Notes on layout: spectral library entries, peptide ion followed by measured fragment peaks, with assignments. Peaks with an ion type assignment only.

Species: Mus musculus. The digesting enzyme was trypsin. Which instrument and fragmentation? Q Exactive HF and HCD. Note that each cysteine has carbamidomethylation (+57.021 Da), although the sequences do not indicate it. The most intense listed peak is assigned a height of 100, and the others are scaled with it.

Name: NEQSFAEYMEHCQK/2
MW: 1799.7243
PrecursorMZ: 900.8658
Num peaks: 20
120.081 36 imm. F
129.102 100 y1-H2O
130.086 22 y1-NH3
136.075 26 imm. Y
147.112 41 y1
216.097 43 a2
244.092 38 b2
258.145 17 y2-NH3
364.149 38 int(AEY)
372.150 24 b3
435.196 23 y3
459.179 9 b4
572.260 46 y4
701.298 23 y5
832.336 24 y6
995.403 28 y7
1124.446 17 y8
1195.484 41 y9
1342.555 25 y10
1429.574 36 y11
Certainty: confident, 99%